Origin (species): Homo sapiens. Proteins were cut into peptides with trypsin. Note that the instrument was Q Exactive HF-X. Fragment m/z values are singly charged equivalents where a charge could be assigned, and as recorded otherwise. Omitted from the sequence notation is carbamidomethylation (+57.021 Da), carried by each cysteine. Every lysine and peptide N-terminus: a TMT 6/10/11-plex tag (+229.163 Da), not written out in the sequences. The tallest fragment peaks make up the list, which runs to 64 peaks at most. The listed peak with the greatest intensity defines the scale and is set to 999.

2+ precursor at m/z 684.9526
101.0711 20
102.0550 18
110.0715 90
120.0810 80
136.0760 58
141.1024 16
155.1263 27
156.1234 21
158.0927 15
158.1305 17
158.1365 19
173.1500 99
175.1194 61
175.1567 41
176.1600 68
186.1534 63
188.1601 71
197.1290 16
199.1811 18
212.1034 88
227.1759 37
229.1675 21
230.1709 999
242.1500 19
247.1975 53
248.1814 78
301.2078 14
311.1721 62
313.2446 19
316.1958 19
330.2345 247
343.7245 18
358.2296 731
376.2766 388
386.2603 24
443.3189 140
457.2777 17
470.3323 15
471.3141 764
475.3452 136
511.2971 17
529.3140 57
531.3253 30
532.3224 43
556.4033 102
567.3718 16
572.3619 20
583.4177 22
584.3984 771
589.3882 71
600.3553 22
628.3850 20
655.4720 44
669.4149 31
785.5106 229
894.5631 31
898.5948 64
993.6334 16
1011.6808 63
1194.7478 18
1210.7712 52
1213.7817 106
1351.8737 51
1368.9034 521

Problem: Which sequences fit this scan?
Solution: QLIVPNVK
Estimated confidence: confident

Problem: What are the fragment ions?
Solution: y1+ = 376.28 | y2+ = 475.35 | y3+ = 589.39 | y4++ = 343.72 | y5+ = 785.51 | y6+ = 898.59 | y7+ = 1011.68 | b1+ = 358.23 | b2+ = 471.31 | b3+ = 584.40 | b6+ = 894.56 | b7+ = 993.63 | y3-NH3+ = 572.36 | y4-NH3+ = 669.41 | b3-NH3+ = 567.37 | a1+ = 330.23 | a2+ = 443.32 | a3+ = 556.40 | parent+ = 1368.90 | int. VP = 197.13 | int. LI-CO = 199.18 | int. PN = 212.10 | int. LI = 227.18 | int. VPN = 311.17 | immonium Q = 101.07 | tag ion = 230.17

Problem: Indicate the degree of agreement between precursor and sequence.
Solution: Since the calculated m/z is 684.9526, the error works out to 0.0 ppm.

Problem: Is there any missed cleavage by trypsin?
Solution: The peptide contains none.

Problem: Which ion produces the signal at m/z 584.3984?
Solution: m/z 584.3984 is b3+: the first 3 residues (QLI), charge 1+.